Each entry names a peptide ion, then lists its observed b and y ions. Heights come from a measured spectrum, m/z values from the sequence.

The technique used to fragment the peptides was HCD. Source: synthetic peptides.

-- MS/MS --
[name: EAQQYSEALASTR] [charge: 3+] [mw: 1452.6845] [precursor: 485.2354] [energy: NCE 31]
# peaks
picco 175.119 int. 659 y(1),
picco 201.087 int. 30 b(2),
picco 274.164 int. 101 y(5)++,
picco 276.167 int. 114 y(2),
picco 309.682 int. 11 y(6)++,
picco 363.199 int. 451 y(3),
picco 434.236 int. 999 y(4),
picco 457.204 int. 81 b(4),
picco 547.320 int. 368 y(5),
picco 618.357 int. 273 y(6),
picco 620.267 int. 48 b(5),
picco 707.299 int. 23 b(6),
picco 747.400 int. 46 y(7),
picco 834.432 int. 47 y(8),
picco 836.342 int. 77 b(7),
picco 907.379 int. 90 b(8)

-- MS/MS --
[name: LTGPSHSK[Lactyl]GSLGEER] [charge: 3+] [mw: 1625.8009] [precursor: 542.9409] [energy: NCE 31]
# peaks
picco 175.119 int. 399 y(1),
picco 215.139 int. 267 b(2),
picco 272.160 int. 71 b(3),
picco 302.158 int. 24 y(5)++,
picco 304.162 int. 175 y(2),
picco 340.672 int. 11 b(7)++,
picco 369.213 int. 13 b(4),
picco 374.185 int. 7 y(7)++,
picco 433.204 int. 51 y(3),
picco 440.730 int. 24 b(8)++,
picco 469.241 int. 47 b(9)++,
picco 474.243 int. 8 y(8)++,
picco 490.226 int. 302 y(4),
picco 512.757 int. 12 b(10)++,
picco 586.289 int. 178 y(10)++,
picco 593.304 int. 19 b(6),
picco 603.310 int. 74 y(5),
picco 629.805 int. 36 y(11)++,
picco 678.331 int. 255 y(12)++,
picco 680.336 int. 18 b(7),
picco 706.842 int. 999 y(13)++,
picco 747.363 int. 141 y(7),
picco 757.366 int. 694 y(14)++,
picco 880.452 int. 4 b(8),
picco 947.479 int. 113 y(8),
picco 1024.506 int. 4 b(10),
picco 1034.511 int. 202 y(9),
picco 1171.570 int. 30 y(10),
picco 1258.602 int. 85 y(11)

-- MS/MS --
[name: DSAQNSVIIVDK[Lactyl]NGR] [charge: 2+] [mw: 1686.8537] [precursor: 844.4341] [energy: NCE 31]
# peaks
picco 175.119 int. 343 y(1),
picco 232.140 int. 38 y(2),
picco 274.103 int. 53 b(3),
picco 346.183 int. 119 y(3),
picco 402.162 int. 192 b(4),
picco 437.243 int. 21 y(7)++,
picco 516.205 int. 101 b(5),
picco 543.319 int. 73 y(9)++,
picco 546.299 int. 231 y(4),
picco 603.237 int. 95 b(6),
picco 661.326 int. 190 y(5),
picco 702.305 int. 158 b(7),
picco 760.395 int. 524 y(6),
picco 815.389 int. 26 b(8),
picco 873.479 int. 811 y(7),
picco 986.563 int. 999 y(8),
picco 1085.631 int. 182 y(9),
picco 1142.569 int. 28 b(11),
picco 1172.663 int. 355 y(10),
picco 1286.706 int. 203 y(11)

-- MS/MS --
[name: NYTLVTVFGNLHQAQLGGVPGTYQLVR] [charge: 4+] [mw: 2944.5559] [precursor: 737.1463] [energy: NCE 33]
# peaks
picco 175.119 int. 97 y(1),
picco 274.187 int. 31 y(2),
picco 278.114 int. 133 b(2),
picco 379.161 int. 103 b(3),
picco 387.271 int. 34 y(3),
picco 467.261 int. 586 y(8)++,
picco 492.245 int. 31 b(4),
picco 515.330 int. 48 y(4),
picco 545.306 int. 98 y(10)++,
picco 591.314 int. 52 b(5),
picco 678.393 int. 85 y(5),
picco 692.361 int. 21 b(6),
picco 779.441 int. 82 y(6),
picco 791.430 int. 23 b(7),
picco 836.462 int. 249 y(7),
picco 862.466 int. 25 y(16)++,
picco 933.515 int. 999 y(8),
picco 1146.627 int. 55 y(11),
picco 1222.647 int. 65 b(11)

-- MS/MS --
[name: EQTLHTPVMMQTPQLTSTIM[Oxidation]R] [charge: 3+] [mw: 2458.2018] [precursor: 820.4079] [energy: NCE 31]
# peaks
picco 175.119 int. 417 y(1),
picco 258.108 int. 262 b(2),
picco 322.154 int. 112 y(2),
picco 359.156 int. 74 b(3),
picco 419.229 int. 57 y(7)++,
picco 435.238 int. 142 y(3),
picco 453.738 int. 104 b(8)++,
picco 519.258 int. 222 b(9)++,
picco 531.784 int. 897 y(9)++,
picco 536.286 int. 130 y(4),
picco 582.308 int. 209 y(10)++,
picco 584.778 int. 125 b(10)++,
picco 609.299 int. 135 b(5),
picco 623.318 int. 260 y(5),
picco 646.337 int. 56 y(11)++,
picco 710.347 int. 806 b(6),
picco 724.366 int. 641 y(6),
picco 807.400 int. 93 b(7),
picco 811.887 int. 271 b(14)++,
picco 837.450 int. 664 y(7),
picco 906.468 int. 460 b(8),
picco 965.508 int. 124 y(8),
picco 1037.508 int. 496 b(9),
picco 1062.561 int. 999 y(9),
picco 1163.609 int. 151 y(10),
picco 1168.549 int. 158 b(10),
picco 1291.667 int. 91 y(11),
picco 1296.608 int. 69 b(11),
picco 1397.655 int. 276 b(12)

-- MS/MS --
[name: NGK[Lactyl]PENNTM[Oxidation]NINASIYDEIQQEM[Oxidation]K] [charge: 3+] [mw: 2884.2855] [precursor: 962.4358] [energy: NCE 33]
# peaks
picco 147.113 int. 340 y(1),
picco 294.148 int. 511 y(2),
picco 551.249 int. 285 y(4),
picco 679.308 int. 418 y(5),
picco 921.435 int. 999 y(7),
picco 1036.462 int. 294 y(8),
picco 1199.525 int. 929 y(9),
picco 1399.641 int. 280 y(11)

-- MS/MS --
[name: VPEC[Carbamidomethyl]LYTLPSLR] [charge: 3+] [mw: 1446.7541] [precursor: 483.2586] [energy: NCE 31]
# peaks
picco 175.119 int. 276 y(1),
picco 197.128 int. 30 b(2),
picco 236.648 int. 218 y(4)++,
picco 288.203 int. 100 y(2),
picco 293.190 int. 3 y(5)++,
picco 326.171 int. 33 b(3),
picco 375.235 int. 110 y(3),
picco 472.288 int. 999 y(4),
picco 486.202 int. 27 b(4),
picco 585.372 int. 66 y(5),
picco 599.286 int. 152 b(5),
picco 686.420 int. 45 y(6),
picco 762.349 int. 75 b(6),
picco 849.483 int. 9 y(7),
picco 863.397 int. 76 b(7),
picco 976.481 int. 12 b(8)

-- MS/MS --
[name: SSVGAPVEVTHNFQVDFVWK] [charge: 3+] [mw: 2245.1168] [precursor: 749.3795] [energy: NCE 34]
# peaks
picco 147.113 int. 490 y(1),
picco 175.071 int. 380 b(2),
picco 331.161 int. 192 b(4),
picco 333.192 int. 999 y(2),
picco 432.261 int. 108 y(3),
picco 579.329 int. 245 y(4),
picco 694.356 int. 141 y(5),
picco 727.357 int. 504 b(14)++,
picco 727.362 int. 504 b(8),
picco 921.483 int. 80 y(7),
picco 922.970 int. 308 y(15)++,
picco 1068.551 int. 106 y(8),
picco 1182.594 int. 156 y(9),
picco 1319.653 int. 195 y(10),
picco 1420.701 int. 238 y(11)

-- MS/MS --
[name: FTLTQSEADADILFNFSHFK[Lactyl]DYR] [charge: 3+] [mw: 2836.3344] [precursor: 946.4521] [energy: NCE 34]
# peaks
picco 175.119 int. 165 y(1),
picco 249.123 int. 310 b(2),
picco 338.182 int. 999 y(2),
picco 362.207 int. 31 b(3),
picco 453.209 int. 101 y(3),
picco 463.255 int. 65 b(4),
picco 469.230 int. 11 y(6)++,
picco 512.746 int. 17 y(7)++,
picco 586.280 int. 18 y(8)++,
picco 591.314 int. 15 b(5),
picco 643.302 int. 48 y(9)++,
picco 653.325 int. 145 y(4),
picco 678.346 int. 11 b(6),
picco 716.836 int. 74 y(10)++,
picco 773.378 int. 69 y(11)++,
picco 800.394 int. 258 y(5),
picco 829.920 int. 65 y(12)++,
picco 878.425 int. 11 b(8),
picco 887.433 int. 32 y(13)++,
picco 922.952 int. 73 y(14)++,
picco 937.453 int. 211 y(6),
picco 980.465 int. 58 y(15)++,
picco 1015.984 int. 57 y(16)++,
picco 1024.485 int. 399 y(7),
picco 1080.505 int. 46 y(17)++,
picco 1124.021 int. 89 y(18)++,
picco 1171.553 int. 257 y(8),
picco 1179.516 int. 86 b(11),
picco 1188.051 int. 20 y(19)++,
picco 1238.574 int. 35 y(20)++,
picco 1285.596 int. 439 y(9),
picco 1432.664 int. 510 y(10),
picco 1545.749 int. 368 y(11),
picco 1658.833 int. 86 y(12),
picco 1773.859 int. 55 y(13),
picco 1844.897 int. 38 y(14),
picco 1959.924 int. 25 y(15)

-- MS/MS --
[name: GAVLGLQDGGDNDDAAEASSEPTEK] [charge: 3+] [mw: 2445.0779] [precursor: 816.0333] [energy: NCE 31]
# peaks
picco 129.066 int. 178 b(2),
picco 147.113 int. 287 y(1),
picco 228.134 int. 761 b(3),
picco 276.155 int. 207 y(2),
picco 302.153 int. 23 y(5)++,
picco 341.218 int. 303 b(4),
picco 377.203 int. 117 y(3),
picco 398.240 int. 172 b(5),
picco 474.256 int. 999 y(4),
picco 511.324 int. 174 b(6),
picco 603.298 int. 109 y(5),
picco 639.382 int. 110 b(7),
picco 675.289 int. 115 y(13)++,
picco 690.330 int. 507 y(6),
picco 777.362 int. 641 y(7),
picco 848.400 int. 470 y(8),
picco 968.388 int. 46 y(19)++,
picco 977.442 int. 360 y(9),
picco 983.479 int. 18 b(11),
picco 1048.479 int. 180 y(10),
picco 1159.517 int. 28 y(23)++,
picco 1234.543 int. 33 y(12),
picco 1327.576 int. 136 b(14)

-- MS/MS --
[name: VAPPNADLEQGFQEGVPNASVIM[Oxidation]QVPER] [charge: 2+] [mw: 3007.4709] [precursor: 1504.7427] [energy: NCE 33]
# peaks
picco 175.119 int. 544 y(1),
picco 401.214 int. 999 y(3),
picco 500.283 int. 273 y(4),
picco 1356.694 int. 769 y(12),
picco 1419.690 int. 577 y(26)++

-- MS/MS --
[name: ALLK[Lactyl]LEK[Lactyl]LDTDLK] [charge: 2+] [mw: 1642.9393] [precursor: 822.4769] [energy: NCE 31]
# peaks
picco 147.113 int. 222 y(1),
picco 185.128 int. 804 b(2),
picco 260.197 int. 229 y(2),
picco 298.213 int. 257 b(3),
picco 375.224 int. 181 y(3),
picco 476.271 int. 232 y(4),
picco 498.329 int. 283 b(4),
picco 517.274 int. 7 y(8)++,
picco 573.816 int. 38 y(9)++,
picco 591.298 int. 425 y(5),
picco 611.413 int. 60 b(5),
picco 673.874 int. 45 y(10)++,
picco 704.383 int. 354 y(6),
picco 730.416 int. 87 y(11)++,
picco 740.455 int. 32 b(6),
picco 904.499 int. 363 y(7),
picco 940.571 int. 36 b(7),
picco 1033.541 int. 587 y(8),
picco 1053.655 int. 11 b(8),
picco 1146.625 int. 999 y(9),
picco 1168.682 int. 38 b(9),
picco 1346.741 int. 337 y(10),
picco 1459.825 int. 192 y(11)

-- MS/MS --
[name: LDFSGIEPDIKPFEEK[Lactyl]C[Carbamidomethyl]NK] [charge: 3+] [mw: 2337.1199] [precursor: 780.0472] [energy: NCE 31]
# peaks
picco 131.081 int. 66 y(2)++,
picco 147.113 int. 219 y(1),
picco 229.118 int. 999 b(2),
picco 261.156 int. 390 y(2),
picco 376.187 int. 118 b(3),
picco 421.186 int. 66 y(3),
picco 463.219 int. 227 b(4),
picco 513.732 int. 29 y(7)++,
picco 520.240 int. 140 b(5),
picco 621.302 int. 123 y(4),
picco 656.843 int. 6 b(12)++,
picco 682.848 int. 78 y(10)++,
picco 750.345 int. 61 y(5),
picco 788.887 int. 8 y(12)++,
picco 859.420 int. 25 b(8),
picco 879.388 int. 14 y(6),
picco 909.951 int. 223 y(14)++,
picco 938.461 int. 171 y(15)++,
picco 959.478 int. 33 b(16)++,
picco 1026.456 int. 143 y(7),
picco 1087.531 int. 29 b(10)

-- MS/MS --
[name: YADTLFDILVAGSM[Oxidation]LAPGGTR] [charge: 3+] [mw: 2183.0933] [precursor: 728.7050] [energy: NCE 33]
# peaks
picco 175.119 int. 166 y(1),
picco 235.108 int. 105 b(2),
picco 244.135 int. 91 y(5)++,
picco 333.188 int. 23 y(3),
picco 350.135 int. 76 b(3),
picco 390.210 int. 69 y(4),
picco 409.713 int. 34 y(8)++,
picco 451.182 int. 49 b(4),
picco 487.262 int. 999 y(5),
picco 558.299 int. 415 y(6),
picco 564.266 int. 46 b(5),
picco 671.383 int. 292 y(7),
picco 711.335 int. 56 b(6),
picco 818.419 int. 58 y(8),
picco 826.362 int. 149 b(7),
picco 905.451 int. 55 y(9),
picco 939.446 int. 147 b(8),
picco 962.472 int. 253 y(10),
picco 1033.510 int. 195 y(11),
picco 1052.530 int. 71 b(9),
picco 1132.578 int. 80 y(12),
picco 1151.598 int. 33 b(10)